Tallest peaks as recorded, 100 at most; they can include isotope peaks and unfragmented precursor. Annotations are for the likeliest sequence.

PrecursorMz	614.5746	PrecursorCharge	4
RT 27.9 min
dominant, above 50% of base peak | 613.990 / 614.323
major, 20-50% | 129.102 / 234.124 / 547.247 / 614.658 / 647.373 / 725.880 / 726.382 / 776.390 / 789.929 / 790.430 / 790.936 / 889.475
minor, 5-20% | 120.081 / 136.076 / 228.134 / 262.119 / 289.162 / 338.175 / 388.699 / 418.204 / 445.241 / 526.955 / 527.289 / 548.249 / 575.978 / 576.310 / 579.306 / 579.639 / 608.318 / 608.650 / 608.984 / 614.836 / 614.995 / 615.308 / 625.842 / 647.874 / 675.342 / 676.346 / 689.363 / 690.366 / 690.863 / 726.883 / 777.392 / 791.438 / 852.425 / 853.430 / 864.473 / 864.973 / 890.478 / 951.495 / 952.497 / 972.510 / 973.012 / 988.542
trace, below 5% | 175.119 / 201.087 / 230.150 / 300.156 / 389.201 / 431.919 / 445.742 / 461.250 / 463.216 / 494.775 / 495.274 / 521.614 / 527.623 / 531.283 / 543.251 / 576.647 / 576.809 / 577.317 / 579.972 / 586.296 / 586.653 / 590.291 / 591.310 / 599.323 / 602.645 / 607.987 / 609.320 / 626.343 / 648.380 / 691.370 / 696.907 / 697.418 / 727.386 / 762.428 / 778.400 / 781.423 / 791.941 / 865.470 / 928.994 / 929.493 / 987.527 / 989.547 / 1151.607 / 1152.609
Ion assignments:
- 175.119: y1
- 647.373: y12²⁺
- 431.919: y12³⁺
- 696.907: y13²⁺
- 762.428: y14²⁺
- 864.473: y16²⁺
- 928.994: y17²⁺
- 972.510: y18²⁺
- 228.134: b3
- 120.081: immonium F
- 647.874: y12²⁺ 13C
- 648.380: y12²⁺ 13C2
- 864.973: y16²⁺ 13C
- 865.470: y16²⁺ 13C2
- 929.493: y17²⁺ 13C
- 973.012: y18²⁺ 13C
Sequences that fit:
  GAVVNASEFGMVPGVRKDQGPALR, 90%
Modifications: none | Error: -4.4 ppm | Cleavages seen: 8 of 23 | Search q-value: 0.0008 | Protein: Alpha-1,3-galactosidase B (glaB, B2UNU8) | Neutral mass: 2454.269 Da | Stretches of unproven order: G1-V3, V4-A6, F9-G10, P13-L23
Likely co-fragmented peptide: NFKAEVYVLTKEEGGR [z=3] - b2 262.119, y3 289.162, y4 418.204, b4 461.250, y5 547.247, b5 590.291, y6 675.342, b6 689.363, y7 776.390, b7 852.425, y8 889.475, b8 951.495, y9 988.542, y10 1151.607

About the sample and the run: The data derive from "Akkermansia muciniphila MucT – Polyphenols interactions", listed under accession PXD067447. The sample was prepared from Akkermansia muciniphila ATCC BAA-835. Sample details: strain: MucT (ATCC BAA-835); material: cells; medium: basal medium; treatment: vehicle control; time: 12 h. The proteins had been digested by trypsin. Mass spectrometer Orbitrap Exploris 480, fragmentation HCD.